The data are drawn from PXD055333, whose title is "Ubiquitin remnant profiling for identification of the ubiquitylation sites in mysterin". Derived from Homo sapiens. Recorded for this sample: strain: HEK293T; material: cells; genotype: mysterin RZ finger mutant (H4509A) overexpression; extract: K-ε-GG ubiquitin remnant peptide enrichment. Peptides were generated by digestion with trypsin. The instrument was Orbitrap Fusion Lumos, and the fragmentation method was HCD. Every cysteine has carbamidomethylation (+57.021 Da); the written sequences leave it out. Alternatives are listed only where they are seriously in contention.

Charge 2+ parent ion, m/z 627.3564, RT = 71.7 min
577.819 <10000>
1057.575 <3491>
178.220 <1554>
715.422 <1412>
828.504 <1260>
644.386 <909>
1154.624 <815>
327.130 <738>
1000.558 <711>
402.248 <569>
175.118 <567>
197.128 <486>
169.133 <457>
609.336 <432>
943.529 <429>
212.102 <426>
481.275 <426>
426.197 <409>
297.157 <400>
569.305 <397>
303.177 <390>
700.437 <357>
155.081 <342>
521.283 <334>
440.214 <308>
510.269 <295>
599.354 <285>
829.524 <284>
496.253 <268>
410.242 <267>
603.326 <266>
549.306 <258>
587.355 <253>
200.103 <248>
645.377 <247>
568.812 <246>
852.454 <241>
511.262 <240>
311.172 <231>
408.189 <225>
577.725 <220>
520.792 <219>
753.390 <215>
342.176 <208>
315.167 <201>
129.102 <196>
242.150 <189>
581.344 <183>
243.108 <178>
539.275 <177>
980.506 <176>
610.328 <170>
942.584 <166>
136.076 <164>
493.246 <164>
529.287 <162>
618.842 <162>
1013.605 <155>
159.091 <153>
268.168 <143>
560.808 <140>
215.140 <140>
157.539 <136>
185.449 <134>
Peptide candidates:
  VPGGDLAK[GG]VQR | 90%
PTMs: a diglycine remnant of ubiquitin on K8 | Calculated mass: 1252.6888 Da | Mass error: +7.5 ppm | Cleavages seen: 10 of 10 | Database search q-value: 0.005 | Precursor neutral mass: 1252.698 Da | Peptide ends: one end was not made by the enzyme | Order not shown by the fragments: none
Assignments: y10^2 577.819; y9 1057.575; y5 715.422; y6 828.504; y4 644.386; y10 1154.624; PGGD internal 327.130; y8 1000.558; y3 402.248; y1 175.118; b2 197.128; a2 169.133; y7 943.529; PGG internal 212.102; b5 426.197; y10-17^2 569.305; y2 303.177; PG internal 155.081; PGGDL internal 440.214; y10-18^2 568.812; b8 852.454; b4 311.172; b5-18 408.189; b6 539.275; b7 610.328; y9^2 529.287; precursor-17^2 618.842